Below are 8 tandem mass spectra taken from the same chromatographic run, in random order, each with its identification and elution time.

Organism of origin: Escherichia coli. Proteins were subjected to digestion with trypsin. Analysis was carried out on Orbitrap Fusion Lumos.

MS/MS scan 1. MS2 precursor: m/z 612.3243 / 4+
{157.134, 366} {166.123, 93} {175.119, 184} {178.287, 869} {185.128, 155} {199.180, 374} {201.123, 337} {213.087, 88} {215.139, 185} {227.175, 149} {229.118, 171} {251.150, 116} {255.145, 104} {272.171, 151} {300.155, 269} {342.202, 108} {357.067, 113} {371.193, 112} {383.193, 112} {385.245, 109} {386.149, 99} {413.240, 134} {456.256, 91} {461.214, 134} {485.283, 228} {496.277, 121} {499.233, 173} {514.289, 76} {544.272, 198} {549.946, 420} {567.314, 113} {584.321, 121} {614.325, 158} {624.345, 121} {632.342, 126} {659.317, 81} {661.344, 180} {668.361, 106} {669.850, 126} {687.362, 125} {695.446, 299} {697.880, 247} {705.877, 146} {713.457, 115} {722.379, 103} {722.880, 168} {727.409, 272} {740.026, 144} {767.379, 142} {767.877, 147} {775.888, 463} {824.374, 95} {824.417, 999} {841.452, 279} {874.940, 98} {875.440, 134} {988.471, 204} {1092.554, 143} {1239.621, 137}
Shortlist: {"ALDILTATPPDVFNHNLENVPR": "98%"}
Marked peaks: y14^2 (824.417), y13^2 (775.888), y14^3 (549.946), IL-CO internal (199.180), a2 (157.134), LD-CO internal (201.123), y7 (841.452), y6 (727.409), b3 (300.155), y4 (485.283), LT internal (215.139), y1 (175.119), LD internal (229.118), y5 (614.325), b2 (185.128), y2 (272.171), IL internal (227.175), y13-NH3^2 isotope (767.877), y9 (1092.554), y13-NH3^2 (767.379), y10 (1239.621), y15^2 isotope (875.440), b4 (413.240), y11^2 (669.850), TATP internal (371.193), a4 (385.245), LDI internal (342.202), y2-NH3 (255.145), y15^2 (874.940), PD internal (213.087)
Elution time: 55.2 minutes

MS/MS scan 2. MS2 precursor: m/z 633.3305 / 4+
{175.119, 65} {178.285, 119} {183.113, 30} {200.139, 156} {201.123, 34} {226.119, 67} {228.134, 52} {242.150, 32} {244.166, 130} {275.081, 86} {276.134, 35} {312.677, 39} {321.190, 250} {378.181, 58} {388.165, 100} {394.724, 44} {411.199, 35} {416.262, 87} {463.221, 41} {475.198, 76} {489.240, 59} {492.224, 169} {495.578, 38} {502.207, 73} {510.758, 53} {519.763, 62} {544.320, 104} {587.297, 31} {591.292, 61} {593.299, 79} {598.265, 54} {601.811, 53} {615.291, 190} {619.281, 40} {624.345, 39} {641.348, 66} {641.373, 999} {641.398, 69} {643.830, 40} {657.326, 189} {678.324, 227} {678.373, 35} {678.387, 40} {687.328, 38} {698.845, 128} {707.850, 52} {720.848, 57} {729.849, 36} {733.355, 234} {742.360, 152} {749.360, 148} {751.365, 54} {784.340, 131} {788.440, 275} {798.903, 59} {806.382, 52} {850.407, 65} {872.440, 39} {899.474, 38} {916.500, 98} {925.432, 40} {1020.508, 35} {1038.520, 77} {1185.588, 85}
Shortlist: {"TGFHMLHTLFQTSLQFPQIQR": "99%"}
Marked peaks: y5 (641.373), y6 (788.440), y5^2 (321.190), b11^2 (657.326), b13-H2O^2 (742.360), b12-H2O^2 (698.845), y4 (544.320), y7 (916.500), y3 (416.262), b10 (1185.588), b10^2 (593.299), b9 (1038.520), PQ internal (226.119), y1 (175.119), b9^2 (519.763), b14-H2O^2 (798.903), b13^2 (751.365), b9-H2O^2 (510.758), b12^2 (707.850), b7-H2O (806.382), y6^2 (394.724), b8^2 (463.221), b8 (925.432), y5-NH3^2 (312.677), y5-NH3 (624.345), y7-NH3 (899.474), b6 (687.328), FQ internal (276.134), b9-H2O (1020.508), SL internal (201.123), LQ internal (242.150), SL-H2O internal (183.113)
Elution time: 53.7 minutes

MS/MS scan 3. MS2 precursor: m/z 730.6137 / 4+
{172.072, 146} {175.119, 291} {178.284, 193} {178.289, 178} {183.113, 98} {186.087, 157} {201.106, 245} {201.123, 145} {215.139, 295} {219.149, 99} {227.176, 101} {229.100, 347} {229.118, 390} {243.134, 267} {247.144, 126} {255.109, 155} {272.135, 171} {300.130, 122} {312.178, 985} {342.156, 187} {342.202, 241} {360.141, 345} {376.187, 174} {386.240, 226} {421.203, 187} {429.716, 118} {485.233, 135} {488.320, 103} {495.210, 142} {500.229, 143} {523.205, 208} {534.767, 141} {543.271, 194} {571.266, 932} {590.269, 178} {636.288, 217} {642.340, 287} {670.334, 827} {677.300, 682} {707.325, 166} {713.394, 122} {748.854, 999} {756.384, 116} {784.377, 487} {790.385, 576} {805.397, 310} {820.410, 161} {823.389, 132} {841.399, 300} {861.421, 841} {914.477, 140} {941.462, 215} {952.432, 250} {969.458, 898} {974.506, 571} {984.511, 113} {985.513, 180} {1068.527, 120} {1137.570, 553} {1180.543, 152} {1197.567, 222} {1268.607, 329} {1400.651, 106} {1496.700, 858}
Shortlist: {"DRPMAVNGQVEILPMMYLALSYDHR": "99%"}
Marked peaks: y12^2 (748.854), y2 (312.178), b5 (571.266), b9 (969.458), y12 (1496.700), y7 (861.421), b6 (670.334), y5 (677.300), y6 (790.385), y8 (974.506), y9 (1137.570), b7 (784.377), VE internal (229.118), PM internal (229.100), PMM internal (360.141), y10 (1268.607), y13^2 (805.397), b8 (841.399), EI-CO internal (215.139), y1 (175.119), a6 (642.340), EI internal (243.134), b9-NH3 (952.432), PM-CO internal (201.106), VEI internal (342.202), b11 (1197.567), PMMYL internal (636.288), a9 (941.462), PMMY internal (523.205), a5 (543.271), b8^2 (421.203), y4 (590.269), b2 (272.135), PMMYLA internal (707.325), GQ internal (186.087), b2-NH3 (255.109), b11-NH3 (1180.543), NG internal (172.072), LS internal (201.123), b4 (500.229), b10^2 (534.767), b9^2 (485.233), b8-H2O (823.389), NGQ internal (300.130), b10 (1068.527), a7 (756.384), IL internal (227.176), LS-H2O internal (183.113)
Elution time: 70.4 minutes

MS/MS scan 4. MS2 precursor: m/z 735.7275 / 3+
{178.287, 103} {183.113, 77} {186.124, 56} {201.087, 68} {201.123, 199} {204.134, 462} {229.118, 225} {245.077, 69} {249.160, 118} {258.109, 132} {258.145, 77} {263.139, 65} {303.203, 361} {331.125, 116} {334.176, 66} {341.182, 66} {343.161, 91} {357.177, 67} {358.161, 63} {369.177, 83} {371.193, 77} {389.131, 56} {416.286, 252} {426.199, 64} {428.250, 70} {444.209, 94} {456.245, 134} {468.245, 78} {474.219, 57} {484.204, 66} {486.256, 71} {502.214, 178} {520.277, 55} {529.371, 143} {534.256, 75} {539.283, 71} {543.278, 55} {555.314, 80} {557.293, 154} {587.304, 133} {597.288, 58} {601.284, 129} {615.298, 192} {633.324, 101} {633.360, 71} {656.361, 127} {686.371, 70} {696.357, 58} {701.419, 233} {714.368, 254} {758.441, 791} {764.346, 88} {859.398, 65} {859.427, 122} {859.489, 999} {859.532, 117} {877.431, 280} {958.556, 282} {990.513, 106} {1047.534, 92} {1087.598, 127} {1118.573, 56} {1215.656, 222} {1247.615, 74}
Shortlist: {"LDESGIVYIGAEVTGGDILVGK": "99%"}
Marked peaks: y9 (859.489), y8 (758.441), y2 (204.134), y3 (303.203), y10 (958.556), b8 (877.431), b7 (714.368), y4 (416.286), y7 (701.419), b2 (229.118), y13 (1215.656), a2 (201.123), b6 (615.298), b5 (502.214), y5 (529.371), a6 (587.304), GAE internal (258.109), y14-NH3^2 (656.361), y11 (1087.598), b8-H2O (859.427), TGGD internal (331.125), b9 (990.513), b10 (1047.534), GGDI internal (343.161), SGI internal (258.145), IGAE internal (371.193), b12 (1247.615), a7 (686.371), DE internal (245.077), AE internal (201.087), GAEV internal (357.177), YIG internal (334.176), b5-H2O (484.204), VY internal (263.139), b3 (358.161), b7-H2O (696.357), b6-H2O (597.288), a5 (474.219), y2-H2O (186.124), DESG internal (389.131), b11 (1118.573)
Elution time: 73.8 minutes

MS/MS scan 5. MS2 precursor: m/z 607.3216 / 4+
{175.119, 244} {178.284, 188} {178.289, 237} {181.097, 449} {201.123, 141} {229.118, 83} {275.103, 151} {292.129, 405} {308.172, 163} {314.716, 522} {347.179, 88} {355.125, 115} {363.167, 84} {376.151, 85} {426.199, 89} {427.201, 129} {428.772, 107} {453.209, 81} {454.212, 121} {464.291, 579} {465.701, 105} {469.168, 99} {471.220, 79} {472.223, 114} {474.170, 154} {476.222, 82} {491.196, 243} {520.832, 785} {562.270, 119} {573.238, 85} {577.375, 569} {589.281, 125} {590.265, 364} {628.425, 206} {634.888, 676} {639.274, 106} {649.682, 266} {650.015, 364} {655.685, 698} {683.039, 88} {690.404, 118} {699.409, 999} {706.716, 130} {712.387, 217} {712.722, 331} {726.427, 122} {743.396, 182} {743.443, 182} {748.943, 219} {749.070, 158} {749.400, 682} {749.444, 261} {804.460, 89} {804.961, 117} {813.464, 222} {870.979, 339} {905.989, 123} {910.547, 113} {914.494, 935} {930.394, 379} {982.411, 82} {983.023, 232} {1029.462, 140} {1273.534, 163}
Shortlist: {"YQAVHSDEVEDILALDIALRR": "99%"}
Marked peaks: y12^2 (699.409), y16^2 (914.494), y9^2 (520.832), y17^3 (655.685), y11^2 (634.888), y8^2 (464.291), y10^2 (577.375), y5^2 (314.716), b2 (292.129), b8 (930.394), y15^2 (870.979), y19^3 isotope (712.722), y13^2 isotope (749.444), y1 (175.119), y17^2 (983.023), y14^2 (813.464), y13^2 (748.943), y19^3 (712.387), y5 (628.425), AVH internal (308.172), b11 (1273.534), b2-NH3 (275.103), EV-CO internal (201.123), b9 (1029.462), y16-NH3^2 (905.989), y6-NH3 (726.427), y12-H2O^2 (690.404), y14-H2O^2 isotope (804.961), y8-NH3 (910.547), y7^2 (428.772), b8^2 (465.701), HSDE internal (469.168), y14-H2O^2 (804.460), b3 (363.167), EV internal (229.118)
Elution time: 52.6 minutes

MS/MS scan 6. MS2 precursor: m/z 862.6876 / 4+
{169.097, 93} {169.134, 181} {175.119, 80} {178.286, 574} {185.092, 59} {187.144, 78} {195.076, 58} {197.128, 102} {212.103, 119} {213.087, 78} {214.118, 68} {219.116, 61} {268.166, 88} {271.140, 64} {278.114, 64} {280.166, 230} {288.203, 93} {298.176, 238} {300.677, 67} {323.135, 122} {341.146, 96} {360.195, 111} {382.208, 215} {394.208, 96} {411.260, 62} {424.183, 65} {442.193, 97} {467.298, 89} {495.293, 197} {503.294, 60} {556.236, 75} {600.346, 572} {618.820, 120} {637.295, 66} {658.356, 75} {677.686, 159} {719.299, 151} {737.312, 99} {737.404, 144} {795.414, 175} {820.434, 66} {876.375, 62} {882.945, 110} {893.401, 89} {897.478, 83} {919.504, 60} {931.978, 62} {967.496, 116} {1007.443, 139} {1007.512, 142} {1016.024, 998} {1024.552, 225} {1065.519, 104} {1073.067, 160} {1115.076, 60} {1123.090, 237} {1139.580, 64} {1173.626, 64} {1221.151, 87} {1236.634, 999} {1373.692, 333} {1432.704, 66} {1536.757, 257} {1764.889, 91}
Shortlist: {"ETQTNYGVNPVTLPAVNIYHPDSSIHPGGLTR": "99%"}
Marked peaks: y12 (1236.634), y19^2 (1016.024), y6 (600.346), y13 (1373.692), y14 (1536.757), PVT internal (298.176), y21^2 (1123.090), PVT-H2O internal (280.166), y10 (1024.552), PAVN internal (382.208), PAVNI internal (495.293), PV-CO internal (169.134), y19^3 (677.686), b6-H2O (719.299), y7 (737.404), b9 (1007.443), y12^2 (618.820), NP internal (212.103), y18^2 (967.496), PV internal (197.128), b6 (737.312), b4-H2O (442.193), b3-H2O (341.146), PA internal (169.097), b8 (893.401), PAV internal (268.166), y23^2 (1221.151), y1 (175.119), b2-H2O (213.087), b5-H2O (556.236), PAVNIY internal (658.356), VN internal (214.118), y6^2 (300.677), PDSSIH internal (637.295), NY internal (278.114), y11 (1139.580), GVN internal (271.140), PVTL internal (411.260), y17^2 (931.978), b8-NH3 (876.375), y5 (503.294), y9-H2O (919.504)
Elution time: 44.6 minutes

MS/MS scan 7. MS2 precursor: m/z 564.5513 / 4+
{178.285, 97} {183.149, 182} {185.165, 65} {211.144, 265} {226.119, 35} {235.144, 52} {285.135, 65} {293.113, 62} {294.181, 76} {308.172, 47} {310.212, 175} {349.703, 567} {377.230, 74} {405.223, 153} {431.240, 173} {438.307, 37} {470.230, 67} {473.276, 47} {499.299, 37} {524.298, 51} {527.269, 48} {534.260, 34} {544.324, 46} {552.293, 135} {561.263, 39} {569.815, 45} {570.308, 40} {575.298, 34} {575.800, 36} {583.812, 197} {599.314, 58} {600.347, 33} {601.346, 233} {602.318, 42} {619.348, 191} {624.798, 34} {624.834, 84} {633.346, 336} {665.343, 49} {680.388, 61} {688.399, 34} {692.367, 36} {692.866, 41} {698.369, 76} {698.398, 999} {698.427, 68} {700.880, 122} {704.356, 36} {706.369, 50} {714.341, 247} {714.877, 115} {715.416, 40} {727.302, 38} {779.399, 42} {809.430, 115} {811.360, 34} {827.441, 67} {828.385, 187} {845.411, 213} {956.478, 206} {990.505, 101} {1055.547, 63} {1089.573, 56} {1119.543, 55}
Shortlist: {"VLRDDDNKPLVYEPGLHFK": "99%"}
Marked peaks: y6 (698.398), y6^2 (349.703), b11^2 (633.346), PL internal (211.144), b6 (714.341), y5 (601.346), b8 (956.478), b10^2 (583.812), b7 (828.385), PL-CO internal (183.149), PLV internal (310.212), y3 (431.240), y7-H2O^2 (405.223), PGLHF internal (552.293), y7-H2O (809.430), b12^2 (714.877), y8 (990.505), b11-NH3^2 (624.834), y2 (294.181), b8-NH3^2 (470.230), y7 (827.441), a2 (185.165), HF internal (285.135), YE internal (293.113), b5 (599.314), y9 (1089.573), b12-NH3^2 (706.369), b9^2 (527.269), PLVY internal (473.276), GLH internal (308.172), y4 (544.324), PLVYE internal (602.318), b13^2 (779.399), KPLV internal (438.307), b10-NH3^2 isotope (575.800), b10-NH3^2 (575.298), b7-NH3 (811.360)
Elution time: 23.7 minutes

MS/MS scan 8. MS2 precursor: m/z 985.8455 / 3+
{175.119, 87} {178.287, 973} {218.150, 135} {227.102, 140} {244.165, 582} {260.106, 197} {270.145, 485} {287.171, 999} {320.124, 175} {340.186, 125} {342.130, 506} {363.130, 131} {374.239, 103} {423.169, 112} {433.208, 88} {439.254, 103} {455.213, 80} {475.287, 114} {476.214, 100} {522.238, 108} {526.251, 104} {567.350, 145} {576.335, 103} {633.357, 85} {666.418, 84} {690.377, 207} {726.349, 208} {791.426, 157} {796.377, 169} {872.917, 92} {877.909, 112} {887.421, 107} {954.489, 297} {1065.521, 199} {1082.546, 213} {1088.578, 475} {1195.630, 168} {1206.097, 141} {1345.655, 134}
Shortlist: {"MQYVKPELVPEDLAFLQYTGGTTGVAK": "99%"}
Marked peaks: PED internal (342.130), b9 (1088.578), y10 (954.489), y11 (1082.546), y8 (690.377), y11-NH3 (1065.521), b2 (260.106), y12 (1195.630), y9 (791.426), y2 (218.150), PEL internal (340.186), y5 (475.287), b3 (423.169), b4 (522.238), PEDLA internal (526.251), y4 (374.239), y6 (576.335), PELV internal (439.254), y7 (633.357), PEDL internal (455.213)
Elution time: 60.2 minutes